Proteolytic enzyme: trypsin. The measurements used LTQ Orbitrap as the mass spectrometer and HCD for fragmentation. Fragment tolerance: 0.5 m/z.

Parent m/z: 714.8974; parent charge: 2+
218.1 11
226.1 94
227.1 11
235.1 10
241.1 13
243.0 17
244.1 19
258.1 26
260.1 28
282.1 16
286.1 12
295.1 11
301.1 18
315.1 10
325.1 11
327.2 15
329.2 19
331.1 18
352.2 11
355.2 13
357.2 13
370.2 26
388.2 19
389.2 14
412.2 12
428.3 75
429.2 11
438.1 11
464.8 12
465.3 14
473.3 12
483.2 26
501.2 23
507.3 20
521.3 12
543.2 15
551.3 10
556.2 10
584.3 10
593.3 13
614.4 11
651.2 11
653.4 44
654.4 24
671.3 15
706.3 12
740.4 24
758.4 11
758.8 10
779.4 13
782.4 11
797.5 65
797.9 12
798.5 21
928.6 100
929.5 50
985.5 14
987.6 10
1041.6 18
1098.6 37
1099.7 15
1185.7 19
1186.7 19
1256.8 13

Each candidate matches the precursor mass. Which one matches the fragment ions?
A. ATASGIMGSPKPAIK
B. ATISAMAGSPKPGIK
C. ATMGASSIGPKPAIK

It's A: ATASGIMGSPKPAIK.

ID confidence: 99%
Fragment assignments:
b3-18	226.1
b3	244.1
y2	260.1
b4 or y3	331.1
b5-18	370.2
b5	388.2
y4	428.3
y4 isotope	429.2
y9^2	464.8
a6	473.3
b6-18	483.2
b6	501.2
y10^2	521.3
y5	556.2
y12^2	593.3
b7-18	614.4
y6	653.4
y6 isotope	654.4
b8-18	671.3
y7	740.4
b9-18	758.4
y8-18	779.4
y8	797.5
y9	928.6
y9 isotope	929.5
y10	1041.6
y11	1098.6
y11 isotope	1099.7
y12	1185.7
y13	1256.8